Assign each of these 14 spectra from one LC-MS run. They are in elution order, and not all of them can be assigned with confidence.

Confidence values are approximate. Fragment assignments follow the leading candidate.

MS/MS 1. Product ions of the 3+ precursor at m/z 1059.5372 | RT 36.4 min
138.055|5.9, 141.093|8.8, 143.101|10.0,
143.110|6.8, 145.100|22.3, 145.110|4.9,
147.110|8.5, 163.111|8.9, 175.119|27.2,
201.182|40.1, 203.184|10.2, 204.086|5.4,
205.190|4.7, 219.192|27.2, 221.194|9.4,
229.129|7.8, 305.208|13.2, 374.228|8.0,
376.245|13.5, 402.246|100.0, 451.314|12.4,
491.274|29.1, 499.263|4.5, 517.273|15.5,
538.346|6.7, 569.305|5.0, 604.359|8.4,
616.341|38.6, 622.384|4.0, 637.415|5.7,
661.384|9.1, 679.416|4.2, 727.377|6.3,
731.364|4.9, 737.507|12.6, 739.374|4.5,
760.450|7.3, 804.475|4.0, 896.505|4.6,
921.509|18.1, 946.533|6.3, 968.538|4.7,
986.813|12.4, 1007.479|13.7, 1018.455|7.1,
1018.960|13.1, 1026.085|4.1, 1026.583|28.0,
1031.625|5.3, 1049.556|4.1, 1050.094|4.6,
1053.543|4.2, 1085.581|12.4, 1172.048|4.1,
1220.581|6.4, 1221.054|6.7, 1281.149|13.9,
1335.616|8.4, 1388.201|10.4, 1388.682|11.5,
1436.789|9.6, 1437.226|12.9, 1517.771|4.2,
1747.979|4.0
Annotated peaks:
| m/z | ion |
|---|---|
| 175.12 | y1 +R |
| 402.25 | y4 +GVA |
| 517.27 | y5 +D |
| 616.34 | y6 +V |
| 731.36 | y7 +D |
| 1007.48 | y9 +FE |
| 1335.62 | y12 +NVD |
| 737.51 | b1 +[+304.2054]-K[+304.2054] |
| 921.51 | b11^2 |
| 1085.58 | b14^2 +NVD |
| 1281.15 | b17^2 +FED |
| 1388.20 | b19^2 +VD |
| 229.13 | y2-NH3 |
| 499.26 | y5-H2O |
| 1053.54 | parent-H2O^3 |
Plausible peptides:
1. [+304.2054]-K[+304.2054]YGGQFPSRPDNVDFEDVDGVAR (highly likely, 90%)
Monoisotopic mass: 3175.6148 Da
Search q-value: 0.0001

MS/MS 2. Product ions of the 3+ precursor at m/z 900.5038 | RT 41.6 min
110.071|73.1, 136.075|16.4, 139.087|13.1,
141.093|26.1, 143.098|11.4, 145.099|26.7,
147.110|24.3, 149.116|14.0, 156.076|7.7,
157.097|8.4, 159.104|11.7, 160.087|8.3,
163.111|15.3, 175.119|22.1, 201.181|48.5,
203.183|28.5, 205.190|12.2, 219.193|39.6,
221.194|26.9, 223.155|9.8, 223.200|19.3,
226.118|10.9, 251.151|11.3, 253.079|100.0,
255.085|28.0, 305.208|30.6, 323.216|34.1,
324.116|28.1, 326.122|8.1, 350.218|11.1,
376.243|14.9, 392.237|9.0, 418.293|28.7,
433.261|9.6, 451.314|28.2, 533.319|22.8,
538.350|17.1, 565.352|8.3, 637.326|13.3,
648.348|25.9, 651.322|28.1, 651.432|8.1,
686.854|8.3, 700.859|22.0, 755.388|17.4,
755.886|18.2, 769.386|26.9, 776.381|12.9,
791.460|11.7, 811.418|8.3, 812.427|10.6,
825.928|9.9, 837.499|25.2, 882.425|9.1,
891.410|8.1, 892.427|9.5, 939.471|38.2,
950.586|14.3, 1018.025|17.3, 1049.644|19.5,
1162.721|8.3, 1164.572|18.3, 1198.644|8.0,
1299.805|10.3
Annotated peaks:
| m/z | ion |
|---|---|
| 451.31 | y1 +K[+304.2054] |
| 538.35 | y2 +S |
| 651.43 | y3 +L |
| 837.50 | y5 +GE |
| 950.59 | y6 +I |
| 1049.64 | y7 +V |
| 1162.72 | y8 +I |
| 1299.81 | y9 +H |
| 418.29 | b1 +[+304.2054]-I |
| 533.32 | b2 +D |
| 648.35 | b3 +D |
| 811.42 | b4 +Y |
| 939.47 | b5 +Q |
| 1164.57 | b7 +PQ |
| 651.32 | b8^2 +H |
| 700.86 | b9^2 +V |
| 769.39 | b10^2 +H |
| 825.93 | b11^2 +I |
| 350.22 | internal VHI |
| 110.07 | imm H |
| 136.08 | imm Y |
Plausible peptides:
1. [+304.2054]-IDDYQPQHVHIVIGELSK[+304.2054] (more likely than not, 75%)
2. something unlisted (less likely, 25%)

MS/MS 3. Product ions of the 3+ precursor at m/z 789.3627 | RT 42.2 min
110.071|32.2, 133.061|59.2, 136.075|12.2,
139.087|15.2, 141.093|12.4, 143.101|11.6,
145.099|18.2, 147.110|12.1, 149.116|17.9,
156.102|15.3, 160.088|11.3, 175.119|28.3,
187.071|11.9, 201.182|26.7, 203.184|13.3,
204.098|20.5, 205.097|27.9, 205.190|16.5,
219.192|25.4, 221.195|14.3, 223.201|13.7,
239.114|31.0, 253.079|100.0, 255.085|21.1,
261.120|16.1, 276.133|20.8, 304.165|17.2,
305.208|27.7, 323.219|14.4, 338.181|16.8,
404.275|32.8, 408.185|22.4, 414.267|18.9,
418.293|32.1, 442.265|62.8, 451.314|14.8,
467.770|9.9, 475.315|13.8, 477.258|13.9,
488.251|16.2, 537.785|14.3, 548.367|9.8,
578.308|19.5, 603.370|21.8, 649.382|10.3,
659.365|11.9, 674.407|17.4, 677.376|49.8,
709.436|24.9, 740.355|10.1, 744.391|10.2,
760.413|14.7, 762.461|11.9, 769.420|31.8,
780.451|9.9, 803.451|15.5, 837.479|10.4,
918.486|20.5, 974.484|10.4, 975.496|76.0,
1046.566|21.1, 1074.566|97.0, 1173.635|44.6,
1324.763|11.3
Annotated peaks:
| m/z | ion |
|---|---|
| 175.12 | y1 +R |
| 744.39 | y5 |
| 239.11 | b2 +TH |
| 338.18 | b3 +V |
| 110.07 | imm H |
| 136.08 | imm Y |
Plausible peptides:
1. THVEYSANQGSFADDFHVWR (less likely, 30%)
2. something unlisted (more likely than not, 70%)

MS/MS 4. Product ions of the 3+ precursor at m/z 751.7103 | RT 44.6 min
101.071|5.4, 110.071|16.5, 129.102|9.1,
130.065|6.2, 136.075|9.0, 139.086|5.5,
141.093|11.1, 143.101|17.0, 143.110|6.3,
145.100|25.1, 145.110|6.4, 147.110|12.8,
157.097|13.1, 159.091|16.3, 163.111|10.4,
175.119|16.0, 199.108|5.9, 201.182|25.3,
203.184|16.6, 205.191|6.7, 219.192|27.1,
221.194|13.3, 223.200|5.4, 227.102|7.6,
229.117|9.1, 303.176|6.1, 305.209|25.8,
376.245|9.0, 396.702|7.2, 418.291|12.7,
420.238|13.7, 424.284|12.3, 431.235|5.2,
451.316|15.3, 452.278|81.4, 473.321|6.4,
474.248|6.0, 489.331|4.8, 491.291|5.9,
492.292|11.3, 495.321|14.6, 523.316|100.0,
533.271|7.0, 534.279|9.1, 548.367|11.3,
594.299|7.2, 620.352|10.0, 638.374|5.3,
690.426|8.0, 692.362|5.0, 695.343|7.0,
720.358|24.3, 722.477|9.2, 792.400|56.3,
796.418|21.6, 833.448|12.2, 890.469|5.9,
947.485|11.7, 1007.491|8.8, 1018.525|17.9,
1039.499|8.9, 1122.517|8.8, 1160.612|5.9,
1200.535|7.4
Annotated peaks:
| m/z | ion |
|---|---|
| 175.12 | y1 +R |
| 303.18 | y3 +AG |
| 431.24 | y4 +Q |
| 594.30 | y5 +Y |
| 695.34 | y6 +T |
| 792.40 | y7 +P |
| 396.70 | y7^2 |
| 1007.49 | y9 +SQ |
| 1122.52 | y10 +D |
| 420.24 | b1 +[+304.2054]-N[+0.9840] |
| 534.28 | b3 +GG |
| 720.36 | b4 +W |
| 833.45 | b5 +L |
| 890.47 | b6 +G |
| 947.49 | b7 +G |
| 1018.53 | b8 +A |
| 692.36 | a4 |
| 101.07 | imm Q |
| 136.08 | imm Y |
| 159.09 | imm W |
Plausible peptides:
1. [+304.2054]-N[+0.9840]GGWLGGALDSQPTYQAGR (almost certain, 99%)
Monoisotopic mass: 2252.1129 Da
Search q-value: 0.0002
Protein match: Integrin alpha 4 (C7M84_016825, A0A3R7SKY0)

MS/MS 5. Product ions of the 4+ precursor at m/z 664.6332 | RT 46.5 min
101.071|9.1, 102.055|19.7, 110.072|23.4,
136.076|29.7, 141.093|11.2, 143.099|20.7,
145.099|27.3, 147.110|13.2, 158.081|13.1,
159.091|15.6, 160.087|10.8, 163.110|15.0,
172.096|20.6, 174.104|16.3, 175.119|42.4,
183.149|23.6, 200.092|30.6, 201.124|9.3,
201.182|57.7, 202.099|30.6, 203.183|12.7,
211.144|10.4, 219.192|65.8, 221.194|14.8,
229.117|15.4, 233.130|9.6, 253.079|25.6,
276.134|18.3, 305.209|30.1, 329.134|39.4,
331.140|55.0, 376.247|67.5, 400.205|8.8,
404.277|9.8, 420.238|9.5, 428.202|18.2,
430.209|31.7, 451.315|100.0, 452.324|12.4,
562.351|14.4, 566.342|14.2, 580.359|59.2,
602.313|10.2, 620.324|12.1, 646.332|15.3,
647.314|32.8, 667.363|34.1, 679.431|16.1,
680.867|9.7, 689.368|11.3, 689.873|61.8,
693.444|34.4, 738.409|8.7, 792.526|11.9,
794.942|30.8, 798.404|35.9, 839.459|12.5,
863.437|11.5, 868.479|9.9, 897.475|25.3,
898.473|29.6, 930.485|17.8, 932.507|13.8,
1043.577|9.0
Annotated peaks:
| m/z | ion |
|---|---|
| 451.32 | y1 +K[+304.2054] |
| 580.36 | y2 +E |
| 693.44 | y3 +L |
| 376.25 | b1 +[+304.2054]-A |
| 689.87 | b7^2 |
| 738.41 | b8^2 +P |
| 794.94 | b9^2 +I |
| 868.48 | b10^2 +F |
| 932.51 | b11^2 +Q |
| 562.35 | y2-H2O |
| 680.87 | b7-H2O^2 |
| 101.07 | imm Q |
| 102.06 | imm E |
Plausible peptides:
1. [+304.2054]-APEN[+0.9840]NK[+304.2054]DPIFQVLEK[+304.2054] (about even, 50%)
2. [+304.2054]-APENN[+0.9840]K[+304.2054]DPIFQVLEK[+304.2054] (about even, 45%)
Too few site-determining ions to place the modification firmly.
Protein match: Methyltransferase-like 26 (C7M84_017710, A0A3R7PZD8)

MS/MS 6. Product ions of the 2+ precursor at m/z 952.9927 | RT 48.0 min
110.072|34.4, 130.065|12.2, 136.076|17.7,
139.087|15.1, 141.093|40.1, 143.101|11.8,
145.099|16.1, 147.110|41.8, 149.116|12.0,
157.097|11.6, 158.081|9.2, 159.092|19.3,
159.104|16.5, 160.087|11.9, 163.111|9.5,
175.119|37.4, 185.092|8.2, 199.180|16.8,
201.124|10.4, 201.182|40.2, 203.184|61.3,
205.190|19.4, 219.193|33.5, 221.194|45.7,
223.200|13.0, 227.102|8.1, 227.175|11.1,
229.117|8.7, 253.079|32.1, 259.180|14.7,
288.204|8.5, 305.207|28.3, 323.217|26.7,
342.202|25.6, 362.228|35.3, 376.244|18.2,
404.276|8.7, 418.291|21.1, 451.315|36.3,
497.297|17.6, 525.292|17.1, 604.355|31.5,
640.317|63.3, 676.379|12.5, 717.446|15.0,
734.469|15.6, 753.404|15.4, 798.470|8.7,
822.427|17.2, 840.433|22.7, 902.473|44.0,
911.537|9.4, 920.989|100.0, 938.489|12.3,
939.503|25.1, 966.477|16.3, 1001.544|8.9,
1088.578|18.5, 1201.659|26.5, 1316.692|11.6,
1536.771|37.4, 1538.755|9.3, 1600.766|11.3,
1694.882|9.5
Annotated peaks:
| m/z | ion |
|---|---|
| 175.12 | y1 +R |
| 288.20 | y2 +I |
| 966.48 | y8 |
| 362.23 | b1 +[+304.2054]-G |
| 525.29 | b2 +Y |
| 640.32 | b3 +D |
| 753.40 | b4 +L |
| 840.43 | b5 +S |
| 939.50 | b6 +V |
| 902.47 | y8-CH4SO |
| 822.43 | b5-H2O |
| 497.30 | a2 |
| 920.99 | parent-CH4SO^2 |
| 136.08 | imm Y |
Plausible peptides:
1. [+304.2054]-GYDLSVPEFSAM[+15.9949]IR (highly likely, 85%)
2. [+304.2054]-GYDLSVP[+15.9949]EFSAMIR (less likely, 15%)
Too few site-determining ions to place the modification firmly.
Monoisotopic mass: 1903.9657 Da
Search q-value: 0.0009
Protein match: DUF885 domain-containing protein (C7M84_004121, A0A3R7MBE1)

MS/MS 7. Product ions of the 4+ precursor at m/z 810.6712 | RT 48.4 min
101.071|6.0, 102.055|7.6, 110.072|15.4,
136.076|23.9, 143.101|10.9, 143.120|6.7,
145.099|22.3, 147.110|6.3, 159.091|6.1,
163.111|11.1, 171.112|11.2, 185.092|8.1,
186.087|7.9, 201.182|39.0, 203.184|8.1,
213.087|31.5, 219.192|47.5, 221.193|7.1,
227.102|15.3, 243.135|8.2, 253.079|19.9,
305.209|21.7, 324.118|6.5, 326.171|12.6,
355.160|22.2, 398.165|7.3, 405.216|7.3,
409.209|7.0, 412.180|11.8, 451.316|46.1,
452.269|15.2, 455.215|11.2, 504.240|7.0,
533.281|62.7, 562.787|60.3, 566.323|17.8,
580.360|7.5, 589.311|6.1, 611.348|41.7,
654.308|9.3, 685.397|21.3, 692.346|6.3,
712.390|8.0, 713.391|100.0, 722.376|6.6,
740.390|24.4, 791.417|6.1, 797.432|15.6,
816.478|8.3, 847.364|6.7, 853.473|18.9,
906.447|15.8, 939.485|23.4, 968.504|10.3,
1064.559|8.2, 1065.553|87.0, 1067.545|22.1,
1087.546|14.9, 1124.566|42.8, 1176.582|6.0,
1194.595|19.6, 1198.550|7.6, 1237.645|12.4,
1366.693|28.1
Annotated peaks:
| m/z | ion |
|---|---|
| 451.32 | y1 +K[+304.2054] |
| 580.36 | y2 +E |
| 816.48 | y8^2 |
| 692.35 | b4 |
| 791.42 | b5 +V |
| 906.45 | b6 +D |
| 1198.55 | b8 +YE |
| 102.06 | imm E |
| 110.07 | imm H |
| 136.08 | imm Y |
| 305.21 | whole tag |
Plausible peptides:
1. [+304.2054]-TGN[+0.9840]NVDYEIC[+57.0215]HYLDDK[+304.2054]LEK[+304.2054] (about even, 45%)
2. [+304.2054]-TGNN[+0.9840]VDYEIC[+57.0215]HYLDDK[+304.2054]LEK[+304.2054] (about even, 40%)
3. something unlisted (less likely, 15%)
Too few site-determining ions to place the modification firmly.

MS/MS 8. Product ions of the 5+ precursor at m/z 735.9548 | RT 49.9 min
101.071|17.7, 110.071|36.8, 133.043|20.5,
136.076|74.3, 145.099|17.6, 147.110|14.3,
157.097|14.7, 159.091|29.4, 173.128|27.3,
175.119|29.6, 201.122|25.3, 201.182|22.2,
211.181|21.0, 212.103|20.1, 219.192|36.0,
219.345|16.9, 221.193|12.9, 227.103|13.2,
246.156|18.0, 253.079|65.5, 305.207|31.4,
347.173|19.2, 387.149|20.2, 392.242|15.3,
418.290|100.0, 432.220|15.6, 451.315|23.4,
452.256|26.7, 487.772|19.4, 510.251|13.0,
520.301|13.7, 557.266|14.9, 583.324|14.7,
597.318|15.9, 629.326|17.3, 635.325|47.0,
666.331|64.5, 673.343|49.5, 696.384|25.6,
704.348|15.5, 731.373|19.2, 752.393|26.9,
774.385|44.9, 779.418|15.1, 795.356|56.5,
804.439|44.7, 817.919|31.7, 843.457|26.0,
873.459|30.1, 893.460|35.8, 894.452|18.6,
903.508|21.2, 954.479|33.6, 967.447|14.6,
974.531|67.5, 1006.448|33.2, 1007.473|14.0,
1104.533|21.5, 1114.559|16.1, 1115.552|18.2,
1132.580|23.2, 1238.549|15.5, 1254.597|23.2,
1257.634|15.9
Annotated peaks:
| m/z | ion |
|---|---|
| 175.12 | y1 +R |
| 246.16 | y2 +A |
| 432.22 | y4 +GE |
| 666.33 | y6 +PH |
| 779.42 | y7 +L |
| 893.46 | y8 +N |
| 1257.63 | y11 +NHL |
| 629.33 | y11^2 |
| 752.39 | y13^2 +FV |
| 817.92 | y14^2 +M |
| 954.48 | y16^2 +C[+57.0215]L |
| 1104.53 | y19^2 +GDQ |
| 392.24 | b1 +[+304.2054]-S |
| 520.30 | b2 +Q |
| 635.33 | b3 +D |
| 795.36 | b4 +C[+57.0215] |
| 1006.45 | b7 +PGG |
| 1238.55 | b9-H2O |
| 212.10 | internal PGG |
| 101.07 | imm Q |
| 110.07 | imm H |
| 133.04 | imm C(cam) |
| 136.08 | imm Y |
Plausible peptides:
1. [+304.2054]-SQDC[+57.0215]PGGYSLVGDQC[+57.0215]LMFVNHLNLPHGEAR (almost certain, 99%)
Monoisotopic mass: 3674.7335 Da
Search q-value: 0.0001

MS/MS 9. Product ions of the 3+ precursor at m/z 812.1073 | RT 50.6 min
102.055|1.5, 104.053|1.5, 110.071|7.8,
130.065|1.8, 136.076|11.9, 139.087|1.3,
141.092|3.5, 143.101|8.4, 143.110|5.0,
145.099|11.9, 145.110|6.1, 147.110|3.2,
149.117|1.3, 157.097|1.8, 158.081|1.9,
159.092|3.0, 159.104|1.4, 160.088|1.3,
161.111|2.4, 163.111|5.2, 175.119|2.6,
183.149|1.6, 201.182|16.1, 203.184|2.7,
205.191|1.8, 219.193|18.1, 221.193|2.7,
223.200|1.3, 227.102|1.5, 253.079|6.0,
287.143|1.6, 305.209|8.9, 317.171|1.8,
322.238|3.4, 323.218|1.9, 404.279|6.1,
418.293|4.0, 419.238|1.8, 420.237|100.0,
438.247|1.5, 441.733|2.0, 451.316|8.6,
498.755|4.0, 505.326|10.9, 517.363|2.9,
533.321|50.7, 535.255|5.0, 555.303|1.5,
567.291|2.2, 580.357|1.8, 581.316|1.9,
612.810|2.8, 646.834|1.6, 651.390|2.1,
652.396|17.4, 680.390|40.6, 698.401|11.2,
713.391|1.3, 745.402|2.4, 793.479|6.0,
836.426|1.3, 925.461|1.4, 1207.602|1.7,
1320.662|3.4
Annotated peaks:
| m/z | ion |
|---|---|
| 451.32 | y1 +K[+304.2054] |
| 580.36 | y2 +E |
| 651.39 | y3 +A |
| 420.24 | b1 +[+304.2054]-D |
| 745.40 | b4 +DPL |
| 441.73 | b5^2 +H |
| 498.76 | b6^2 +N |
| 612.81 | b8^2 +LN[+0.9840] |
| 1320.66 | b9-NH3 |
| 102.06 | imm E |
| 110.07 | imm H |
| 305.21 | whole tag |
Plausible peptides:
1. [+304.2054]-DDPLHNLN[+0.9840]LAFDIAEK[+304.2054] (highly likely, 90%)
2. [+304.2054]-DDPLHN[+0.9840]LNLAFDIAEK[+304.2054] (less likely, 5%)
Too few site-determining ions to place the modification firmly.
Monoisotopic mass: 2433.3001 Da
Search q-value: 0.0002
Protein match: Putative alpha-actinin, sarcomeric isoform X2 (C7M84_004825, A0A423TJG5)

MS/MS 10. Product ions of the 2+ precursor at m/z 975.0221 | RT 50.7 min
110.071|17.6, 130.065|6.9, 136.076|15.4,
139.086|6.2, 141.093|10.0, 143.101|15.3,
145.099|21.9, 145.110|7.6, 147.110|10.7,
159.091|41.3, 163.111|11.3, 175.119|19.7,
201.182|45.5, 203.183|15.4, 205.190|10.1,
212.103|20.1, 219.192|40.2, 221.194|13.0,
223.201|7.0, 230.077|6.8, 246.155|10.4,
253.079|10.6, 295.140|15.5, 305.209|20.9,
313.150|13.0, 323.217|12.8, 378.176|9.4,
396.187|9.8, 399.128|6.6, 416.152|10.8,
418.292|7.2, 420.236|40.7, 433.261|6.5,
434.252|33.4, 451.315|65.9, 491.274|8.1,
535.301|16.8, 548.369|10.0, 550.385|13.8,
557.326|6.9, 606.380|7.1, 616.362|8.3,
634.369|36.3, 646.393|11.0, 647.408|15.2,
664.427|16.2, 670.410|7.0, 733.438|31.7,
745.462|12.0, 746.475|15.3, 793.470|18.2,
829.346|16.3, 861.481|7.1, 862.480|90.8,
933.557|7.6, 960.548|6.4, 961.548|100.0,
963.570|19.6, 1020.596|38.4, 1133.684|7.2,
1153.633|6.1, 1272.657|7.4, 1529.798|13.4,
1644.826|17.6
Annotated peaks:
| m/z | ion |
|---|---|
| 175.12 | y1 +R |
| 557.33 | y4 +PVW |
| 670.41 | y5 +L |
| 1272.66 | y11 |
| 1529.80 | y14 +ASV |
| 420.24 | b1 +[+304.2054]-N[+0.9840] |
| 491.27 | b2 +A |
| 159.09 | imm W |
Plausible peptides:
1. [+304.2054]-N[+0.9840]ASVASSVEELPVWR (about even, 50%)
2. something unlisted (about even, 50%)

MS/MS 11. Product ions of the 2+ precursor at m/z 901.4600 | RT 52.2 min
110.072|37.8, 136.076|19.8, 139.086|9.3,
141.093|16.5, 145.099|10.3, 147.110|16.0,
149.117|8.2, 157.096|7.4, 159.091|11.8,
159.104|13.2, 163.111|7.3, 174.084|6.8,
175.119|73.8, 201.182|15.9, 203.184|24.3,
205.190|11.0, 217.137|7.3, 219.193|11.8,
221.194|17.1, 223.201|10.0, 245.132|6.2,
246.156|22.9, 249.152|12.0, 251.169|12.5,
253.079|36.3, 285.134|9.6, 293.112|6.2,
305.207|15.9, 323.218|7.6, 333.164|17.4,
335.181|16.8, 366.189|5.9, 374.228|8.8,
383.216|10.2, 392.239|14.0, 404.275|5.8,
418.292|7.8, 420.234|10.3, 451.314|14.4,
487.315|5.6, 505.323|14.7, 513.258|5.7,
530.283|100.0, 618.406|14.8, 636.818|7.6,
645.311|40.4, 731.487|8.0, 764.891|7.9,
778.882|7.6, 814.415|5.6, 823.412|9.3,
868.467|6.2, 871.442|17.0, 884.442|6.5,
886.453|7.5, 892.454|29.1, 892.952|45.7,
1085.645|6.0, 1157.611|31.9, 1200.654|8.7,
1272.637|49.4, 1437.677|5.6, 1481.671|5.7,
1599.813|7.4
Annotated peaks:
| m/z | ion |
|---|---|
| 175.12 | y1 +R |
| 246.16 | y2 +A |
| 383.22 | y3 +H |
| 530.28 | y4 +F |
| 645.31 | y5 +D |
| 392.24 | b1 +[+304.2054]-S |
| 505.32 | b2 +L |
| 618.41 | b3 +I |
| 731.49 | b4 +I |
| 1157.61 | b8 |
| 1272.64 | b9 +D |
| 778.88 | b11^2 +FH |
| 814.42 | b12^2 +A |
| 366.19 | y3-NH3 |
| 513.26 | y4-NH3 |
| 487.32 | b2-H2O |
| 892.45 | parent-H2O^2 |
| 892.95 | parent-NH3^2 |
| 285.13 | internal FH |
| 110.07 | imm H |
Plausible peptides:
1. [+304.2054]-SLIISAMDDFHAR + a sodium ion in place of a proton (+21.982 Da) (site open) (highly likely, 90%)

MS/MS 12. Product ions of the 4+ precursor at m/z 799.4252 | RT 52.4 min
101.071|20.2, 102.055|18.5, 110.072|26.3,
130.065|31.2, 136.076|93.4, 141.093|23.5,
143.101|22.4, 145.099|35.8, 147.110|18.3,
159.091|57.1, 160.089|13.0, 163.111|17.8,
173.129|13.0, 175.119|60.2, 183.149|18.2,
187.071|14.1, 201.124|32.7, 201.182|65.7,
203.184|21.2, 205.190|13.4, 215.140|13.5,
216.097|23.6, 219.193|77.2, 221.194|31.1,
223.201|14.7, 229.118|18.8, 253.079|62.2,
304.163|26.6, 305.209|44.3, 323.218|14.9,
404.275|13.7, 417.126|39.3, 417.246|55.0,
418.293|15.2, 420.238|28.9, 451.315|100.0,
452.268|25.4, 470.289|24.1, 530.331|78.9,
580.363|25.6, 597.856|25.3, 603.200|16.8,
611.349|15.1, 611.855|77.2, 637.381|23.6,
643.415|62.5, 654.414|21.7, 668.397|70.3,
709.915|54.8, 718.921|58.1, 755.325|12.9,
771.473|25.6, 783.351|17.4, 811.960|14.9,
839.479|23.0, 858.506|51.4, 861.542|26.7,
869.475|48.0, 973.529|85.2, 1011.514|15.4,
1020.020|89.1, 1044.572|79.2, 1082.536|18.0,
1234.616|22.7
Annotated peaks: -
Plausible peptides: not identified

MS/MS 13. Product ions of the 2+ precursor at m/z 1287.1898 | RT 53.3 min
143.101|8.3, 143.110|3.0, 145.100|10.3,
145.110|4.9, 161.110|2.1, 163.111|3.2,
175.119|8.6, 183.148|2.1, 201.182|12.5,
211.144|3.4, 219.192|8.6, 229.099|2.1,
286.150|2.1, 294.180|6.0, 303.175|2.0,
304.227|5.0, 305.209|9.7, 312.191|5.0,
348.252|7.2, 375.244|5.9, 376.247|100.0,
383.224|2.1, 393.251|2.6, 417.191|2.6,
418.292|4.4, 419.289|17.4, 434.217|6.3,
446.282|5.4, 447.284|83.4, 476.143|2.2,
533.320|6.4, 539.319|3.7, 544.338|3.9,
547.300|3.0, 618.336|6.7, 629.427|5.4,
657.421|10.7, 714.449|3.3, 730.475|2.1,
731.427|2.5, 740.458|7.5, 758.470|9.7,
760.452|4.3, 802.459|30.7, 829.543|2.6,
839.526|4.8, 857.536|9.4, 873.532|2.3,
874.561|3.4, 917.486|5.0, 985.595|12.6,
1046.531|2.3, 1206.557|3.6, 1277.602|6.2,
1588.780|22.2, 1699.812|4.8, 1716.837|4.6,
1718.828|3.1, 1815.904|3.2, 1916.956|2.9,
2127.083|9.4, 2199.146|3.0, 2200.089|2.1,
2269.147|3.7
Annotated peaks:
| m/z | ion |
|---|---|
| 175.12 | y1 +R |
| 303.18 | y2 +Q |
| 434.22 | y3 +M |
| 547.30 | y4 +I |
| 618.34 | y5 +A |
| 731.43 | y6 +I |
| 802.46 | y7 +A |
| 917.49 | y8 +D |
| 1046.53 | y9 +E |
| 1206.56 | y10 +C[+57.0215] |
| 1277.60 | y11 +A |
| 1588.78 | y14 +PTI |
| 1716.84 | y15 +Q |
| 1815.90 | y16 +V |
| 1916.96 | y17 +T |
| 2127.08 | y19 +PL |
| 376.25 | b1 +[+304.2054]-A |
| 447.28 | b2 +A |
| 544.34 | b3 +P |
| 657.42 | b4 +L |
| 758.47 | b5 +T |
| 857.54 | b6 +V |
| 985.60 | b7 +Q |
| 286.15 | y2-NH3 |
| 417.19 | y3-NH3 |
| 1699.81 | y15-NH3 |
| 740.46 | b5-H2O |
| 839.53 | b6-H2O |
| 348.25 | a1 |
| 419.29 | a2 |
| 629.43 | a4 |
| 730.48 | a5 |
| 829.54 | a6 |
| 183.15 | internal PL-CO |
| 211.14 | internal PL |
| 294.18 | internal PLT-H2O |
| 312.19 | internal PLT |
| 476.14 | internal AC[+57.0215]ED |
| 539.32 | internal PLTVQ |
| 305.21 | whole tag |
Plausible peptides:
1. [+304.2054]-AAPLTVQPTIAC[+57.0215]EDAIAIMQR (almost certain, 99%)
Monoisotopic mass: 2572.3660 Da
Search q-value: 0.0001
Protein match: Cystathionine beta-synthase (C7M84_021871, A0A3R7PF73)

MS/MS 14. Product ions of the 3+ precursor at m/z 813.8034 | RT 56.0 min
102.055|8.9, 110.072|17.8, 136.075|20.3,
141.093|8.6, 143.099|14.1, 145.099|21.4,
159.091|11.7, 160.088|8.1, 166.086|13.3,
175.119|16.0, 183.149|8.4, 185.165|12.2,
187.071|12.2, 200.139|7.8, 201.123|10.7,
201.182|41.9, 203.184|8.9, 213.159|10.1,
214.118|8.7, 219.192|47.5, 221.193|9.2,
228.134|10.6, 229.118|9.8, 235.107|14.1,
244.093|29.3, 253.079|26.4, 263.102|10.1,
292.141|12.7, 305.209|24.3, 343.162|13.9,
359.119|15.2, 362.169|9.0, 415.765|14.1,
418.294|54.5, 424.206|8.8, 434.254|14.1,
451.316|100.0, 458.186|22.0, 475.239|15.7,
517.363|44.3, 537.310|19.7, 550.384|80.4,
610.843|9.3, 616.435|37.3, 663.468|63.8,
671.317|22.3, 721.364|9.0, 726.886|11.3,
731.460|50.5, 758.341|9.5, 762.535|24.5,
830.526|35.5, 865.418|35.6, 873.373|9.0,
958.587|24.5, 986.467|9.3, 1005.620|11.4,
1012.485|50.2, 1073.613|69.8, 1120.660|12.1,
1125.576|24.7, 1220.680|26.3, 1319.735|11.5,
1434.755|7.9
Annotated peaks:
| m/z | ion |
|---|---|
| 451.32 | y1 +K[+304.2054] |
| 550.38 | y2 +V |
| 663.47 | y3 +I |
| 762.54 | y4 +V |
| 1005.62 | y7 +GGE |
| 1120.66 | y8 +N[+0.9840] |
| 418.29 | b1 +[+304.2054]-I |
| 517.36 | b2 +V |
| 616.44 | b3 +V |
| 731.46 | b4 +D |
| 830.53 | b5 +V |
| 958.59 | b6 +Q |
| 1073.61 | b7 +D |
| 1220.68 | b8 +F |
| 1319.74 | b9 +V |
| 1434.76 | b10 +N[+0.9840] |
| 185.17 | internal VI-CO |
| 187.07 | internal GE |
| 200.14 | internal VQ-CO |
| 201.12 | internal EV-CO |
| 213.16 | internal VI |
| 228.13 | internal VQ |
| 229.12 | internal EV |
| 235.11 | internal DF-CO |
| 244.09 | internal QD |
| 263.10 | internal DF |
| 343.16 | internal DVQ |
| 359.12 | internal N[+0.9840]GGE |
| 362.17 | internal DFV |
| 458.19 | internal DVQD |
| 102.06 | imm E |
Plausible peptides:
1. [+304.2054]-IVVDVQDFVN[+0.9840]GGEVIVK[+304.2054] (highly likely, 90%)
Monoisotopic mass: 2438.3882 Da
Protein match: SHSP domain-containing protein (C7M84_019848, A0A3R7NMZ6)

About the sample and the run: Source species: Penaeus vannamei. Experimental condition: material: hepatopancreas; treatment: white spot syndrome virus infection; time: 12 h post infection. Cleaved with trypsin. The data come from Q Exactive HF.